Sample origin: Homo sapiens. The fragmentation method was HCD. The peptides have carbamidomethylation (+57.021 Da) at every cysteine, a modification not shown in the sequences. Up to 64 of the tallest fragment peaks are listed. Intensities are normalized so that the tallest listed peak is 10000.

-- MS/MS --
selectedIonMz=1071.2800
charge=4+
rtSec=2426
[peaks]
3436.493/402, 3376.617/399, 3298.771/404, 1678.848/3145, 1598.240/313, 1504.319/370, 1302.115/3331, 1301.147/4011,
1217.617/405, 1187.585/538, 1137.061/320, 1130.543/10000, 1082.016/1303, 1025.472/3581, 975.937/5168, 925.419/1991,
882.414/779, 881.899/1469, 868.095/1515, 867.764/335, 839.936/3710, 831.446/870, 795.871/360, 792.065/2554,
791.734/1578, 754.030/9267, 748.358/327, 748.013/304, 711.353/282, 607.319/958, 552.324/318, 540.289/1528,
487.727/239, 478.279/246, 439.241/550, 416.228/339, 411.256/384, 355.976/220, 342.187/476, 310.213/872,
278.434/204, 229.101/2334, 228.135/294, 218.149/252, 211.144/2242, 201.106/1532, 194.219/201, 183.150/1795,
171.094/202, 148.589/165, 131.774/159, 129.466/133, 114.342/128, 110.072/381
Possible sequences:
- [Carbamyl]-YVIMTTAHKEKYKCILPLVTSGDEEEEKDYKGPNPR, 90%
PTMs: carbamylation on the N-terminus | Calculated monoisotopic mass: 4281.1086 Da | Error: -4.1 ppm | Matched intensity: 61% | Cleavages seen: 11 of 35 | From protein: Endoplasmic reticulum lectin 1 (ERLEC1, Q96DZ1) | Organism: Homo sapiens | Neutral mass: 4281.091 Da
What each peak is:
| m/z | ion |
|---|---|
| 1130.543 | y20^2 |
| 754.030 | y20^3 |
| 975.937 | y17^2 |
| 1025.472 | y18^2 |
| 792.065 | y21^3 M+1 |
| 211.144 | internal-LP |
| 925.419 | y16^2 |
| 183.150 | internal-LP-28 |
| 791.734 | y21^3 |
| 540.289 | y5 |
| 881.899 | y15^2 |
| 1082.016 | y19^2 |
| 310.213 | internal-PLV |
| 831.446 | y7 |
| 1217.617 | b10 |
| 110.072 | H immonium |
| 795.871 | y13^2 |
| 416.228 | y7^2 |